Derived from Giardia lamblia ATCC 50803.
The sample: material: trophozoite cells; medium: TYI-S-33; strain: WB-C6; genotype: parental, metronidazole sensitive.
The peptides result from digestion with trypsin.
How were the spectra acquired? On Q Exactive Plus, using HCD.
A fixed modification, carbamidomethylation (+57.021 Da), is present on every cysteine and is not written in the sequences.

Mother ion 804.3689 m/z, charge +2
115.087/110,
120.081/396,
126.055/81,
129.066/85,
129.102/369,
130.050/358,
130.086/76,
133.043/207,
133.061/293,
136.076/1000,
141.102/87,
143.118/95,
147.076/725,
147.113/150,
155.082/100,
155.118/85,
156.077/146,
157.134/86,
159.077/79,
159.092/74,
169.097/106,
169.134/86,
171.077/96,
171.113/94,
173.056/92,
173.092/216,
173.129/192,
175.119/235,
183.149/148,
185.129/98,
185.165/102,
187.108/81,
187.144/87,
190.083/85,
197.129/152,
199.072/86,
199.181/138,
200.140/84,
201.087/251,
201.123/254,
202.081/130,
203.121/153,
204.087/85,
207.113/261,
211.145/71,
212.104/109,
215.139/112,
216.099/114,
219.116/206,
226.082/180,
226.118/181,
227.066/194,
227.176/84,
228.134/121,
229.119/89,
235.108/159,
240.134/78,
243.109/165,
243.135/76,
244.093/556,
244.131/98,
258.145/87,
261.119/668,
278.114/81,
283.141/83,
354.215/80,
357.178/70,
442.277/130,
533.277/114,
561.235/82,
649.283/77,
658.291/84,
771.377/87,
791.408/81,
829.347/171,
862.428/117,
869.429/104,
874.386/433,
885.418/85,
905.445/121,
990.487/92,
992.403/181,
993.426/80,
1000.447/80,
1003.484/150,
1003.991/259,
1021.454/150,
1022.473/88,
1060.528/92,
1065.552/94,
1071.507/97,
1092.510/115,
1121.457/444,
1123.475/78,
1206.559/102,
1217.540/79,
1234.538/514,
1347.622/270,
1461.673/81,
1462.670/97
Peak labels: 129.066: y1-18; 130.050: y1-17; 136.076: immonium Y; 147.076: y1; 207.113: a2; 235.108: b2; 243.109: y2-18; 244.093: y2-17; 261.119: y2; 357.178: y3-17; 561.235: b9^2; 829.347: b7; 992.403: b8; 1121.457: b9; 1234.538: b10; 1347.622: b11; 1461.673: b12; 1462.670: b12 M+1
Best match: YADNIDHYELLNQ (very strong)
Monoisotopic mass: 1606.7264 Da
Precursor mass error: -1.9 ppm
Share of listed intensity explained: 36%
Backbone bonds with an ion: 7 of 12
Protein match: U3 small nucleolar ribonucleoprotein IMP3 (GL50803_0011319, A8B8I9)
Neutral mass: 1606.723 Da